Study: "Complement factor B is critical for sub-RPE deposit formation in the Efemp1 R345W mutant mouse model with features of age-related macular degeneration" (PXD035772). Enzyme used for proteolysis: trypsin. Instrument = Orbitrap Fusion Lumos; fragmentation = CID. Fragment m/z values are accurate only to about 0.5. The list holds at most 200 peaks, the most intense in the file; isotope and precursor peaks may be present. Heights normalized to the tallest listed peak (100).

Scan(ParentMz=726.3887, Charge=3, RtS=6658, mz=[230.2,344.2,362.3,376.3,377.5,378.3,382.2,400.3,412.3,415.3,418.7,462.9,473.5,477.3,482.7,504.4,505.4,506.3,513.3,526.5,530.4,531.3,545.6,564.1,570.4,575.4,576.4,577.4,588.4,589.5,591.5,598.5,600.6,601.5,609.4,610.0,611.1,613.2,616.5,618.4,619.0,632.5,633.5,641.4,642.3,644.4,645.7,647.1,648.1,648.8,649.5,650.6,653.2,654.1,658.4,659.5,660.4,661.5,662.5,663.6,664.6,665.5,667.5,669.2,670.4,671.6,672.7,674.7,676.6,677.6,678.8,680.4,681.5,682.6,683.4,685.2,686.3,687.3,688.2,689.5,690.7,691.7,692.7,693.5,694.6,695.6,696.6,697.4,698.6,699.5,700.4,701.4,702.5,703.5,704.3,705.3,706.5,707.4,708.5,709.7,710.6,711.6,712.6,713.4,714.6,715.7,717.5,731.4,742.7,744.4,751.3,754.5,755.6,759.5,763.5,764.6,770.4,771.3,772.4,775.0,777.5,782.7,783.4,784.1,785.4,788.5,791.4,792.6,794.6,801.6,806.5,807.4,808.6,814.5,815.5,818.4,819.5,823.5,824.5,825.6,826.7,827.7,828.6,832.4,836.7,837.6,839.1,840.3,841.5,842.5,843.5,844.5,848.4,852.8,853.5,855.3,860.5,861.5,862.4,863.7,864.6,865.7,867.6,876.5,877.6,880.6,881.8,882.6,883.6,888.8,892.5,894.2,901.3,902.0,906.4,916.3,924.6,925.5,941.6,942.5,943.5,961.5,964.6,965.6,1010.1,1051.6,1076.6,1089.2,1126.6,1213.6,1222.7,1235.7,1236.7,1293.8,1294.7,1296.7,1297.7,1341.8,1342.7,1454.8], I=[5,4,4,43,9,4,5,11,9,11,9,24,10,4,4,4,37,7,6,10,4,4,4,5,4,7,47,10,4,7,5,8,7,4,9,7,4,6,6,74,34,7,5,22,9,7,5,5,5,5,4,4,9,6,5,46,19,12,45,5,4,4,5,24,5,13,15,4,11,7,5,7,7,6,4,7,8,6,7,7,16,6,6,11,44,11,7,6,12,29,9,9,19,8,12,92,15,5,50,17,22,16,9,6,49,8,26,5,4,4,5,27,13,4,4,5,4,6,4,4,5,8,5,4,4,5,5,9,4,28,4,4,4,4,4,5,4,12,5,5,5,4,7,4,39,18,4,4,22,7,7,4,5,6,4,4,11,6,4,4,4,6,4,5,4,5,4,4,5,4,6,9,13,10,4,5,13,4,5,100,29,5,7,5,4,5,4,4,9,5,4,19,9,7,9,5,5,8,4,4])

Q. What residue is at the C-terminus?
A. Lysine, K.

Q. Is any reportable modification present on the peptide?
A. Yes, the peptide carries a TMT 6/10/11-plex tag on the N-terminus, oxidation on M13 and a TMT 6/10/11-plex tag on K16.

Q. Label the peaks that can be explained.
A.
376.3 → y(1) +K[TMT6plex]
505.4 → y(2) +E
576.4 → y(3) +A
964.6 → y(6) +QLM[Oxidation]
1051.6 → y(7) +S
526.5 → y(7)^2
1235.7 → y(9) +PS
618.4 → y(9)^2
669.2 → y(10)^2 +T
344.2 → b(1) +[TMT6plex]-N
415.3 → b(2) +A
641.4 → b(4) +PE
754.5 → b(5) +L
841.5 → b(6) +S
942.5 → b(7) +T
1126.6 → b(9) +PS
1213.6 → b(10) +S
1341.8 → b(11) +Q
671.6 → b(11)^2
1454.8 → b(12) +L
801.6 → b(13)^2 +M[Oxidation]
823.5 → b(6)-H2O
924.6 → b(7)-H2O
662.5 → b(11)-H2O^2
792.6 → b(13)-H2O^2
836.7 → y(5) or b(14)^2
377.5 → y(1) 13C
506.3 → y(2) 13C
577.4 → y(3) 13C
642.3 → b(4) 13C
755.6 → b(5) 13C
842.5 → b(6) 13C
943.5 → b(7) 13C
1236.7 → y(9) 13C
1342.7 → b(11) 13C

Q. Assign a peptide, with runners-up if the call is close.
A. [TMT6plex]-NAPELSTPSSQLM[Oxidation]AEK[TMT6plex] (prob. 0.99)

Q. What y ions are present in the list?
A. y1, y2, y3, y6, y7, y9 and y10.

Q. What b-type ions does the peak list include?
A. b1, b2, b4, b5, b6, b7, b9, b10, b11, b12 and b13.